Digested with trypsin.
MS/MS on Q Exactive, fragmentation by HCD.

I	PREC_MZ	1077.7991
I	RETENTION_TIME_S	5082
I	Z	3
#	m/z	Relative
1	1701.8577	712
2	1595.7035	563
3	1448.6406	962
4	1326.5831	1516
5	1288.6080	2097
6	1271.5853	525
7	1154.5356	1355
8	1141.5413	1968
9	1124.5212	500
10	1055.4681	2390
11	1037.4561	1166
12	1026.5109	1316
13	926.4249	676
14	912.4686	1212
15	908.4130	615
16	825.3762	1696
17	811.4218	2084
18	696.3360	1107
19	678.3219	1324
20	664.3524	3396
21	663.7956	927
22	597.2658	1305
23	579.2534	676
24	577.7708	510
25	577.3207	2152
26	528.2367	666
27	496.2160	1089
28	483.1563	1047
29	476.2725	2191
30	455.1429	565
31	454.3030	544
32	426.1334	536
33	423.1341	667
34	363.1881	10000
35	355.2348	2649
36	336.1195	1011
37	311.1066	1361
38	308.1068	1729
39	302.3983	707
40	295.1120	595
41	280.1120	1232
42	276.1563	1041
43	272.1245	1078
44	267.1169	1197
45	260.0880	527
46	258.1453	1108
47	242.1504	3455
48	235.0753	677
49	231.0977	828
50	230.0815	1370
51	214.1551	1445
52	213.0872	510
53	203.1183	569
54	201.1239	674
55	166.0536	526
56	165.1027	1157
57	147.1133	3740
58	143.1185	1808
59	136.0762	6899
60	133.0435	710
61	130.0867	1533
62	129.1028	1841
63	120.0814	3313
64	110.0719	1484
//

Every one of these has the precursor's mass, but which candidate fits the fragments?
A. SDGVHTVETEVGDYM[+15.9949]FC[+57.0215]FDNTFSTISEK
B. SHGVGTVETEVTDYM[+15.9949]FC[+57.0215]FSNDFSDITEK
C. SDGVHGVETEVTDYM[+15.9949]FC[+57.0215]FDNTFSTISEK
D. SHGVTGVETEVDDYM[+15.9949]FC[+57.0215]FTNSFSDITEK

SDGVHTVETEVGDYM[+15.9949]FC[+57.0215]FDNTFSTISEK, option A. Matched b and y ions stand at 25 for A, 2 for B, 17 for C and 8 for D.

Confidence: firm, 99%
Identified fragments: 110.0719 [imm. H], 120.0814 [imm. F], 129.1028 [y1-H2O], 130.0867 [y1-NH3], 133.0435 [imm. C(cam)], 136.0762 [imm. Y], 147.1133 [y1], 201.1239 [TV internal], 213.0872 [ET-H2O internal], 231.0977 [ET internal], 258.1453 [y2-H2O], 260.0880 [b3], 267.1169 [M[+15.9949]F-CO internal], 272.1245 [DGV internal], 276.1563 [y2], 280.1120 [FC[+57.0215]-CO internal], 295.1120 [M[+15.9949]F internal], 308.1068 [FC[+57.0215] internal], 311.1066 [YM[+15.9949] internal], 336.1195 [GDY internal], 363.1881 [y3], 423.1341 [C[+57.0215]FD internal], 426.1334 [DYM[+15.9949] internal], 455.1429 [M[+15.9949]FC[+57.0215] internal], 476.2725 [y4], 483.1563 [GDYM[+15.9949] internal], 496.2160 [b5], 528.2367 [b10(2+)], 577.3207 [y5], 577.7708 [b11(2+)], 579.2534 [b6-H2O], 597.2658 [b6], 663.7956 [b13(2+)], 664.3524 [y6], 678.3219 [b7-H2O], 696.3360 [b7], 811.4218 [y7], 825.3762 [b8], 908.4130 [b9-H2O], 912.4686 [y8], 926.4249 [b9], 1026.5109 [y9], 1037.4561 [b10-H2O], 1055.4681 [b10], 1124.5212 [y10-NH3], 1141.5413 [y10], 1154.5356 [b11], 1271.5853 [y11-NH3], 1288.6080 [y11], 1326.5831 [b13], 1448.6406 [y12], 1595.7035 [y13]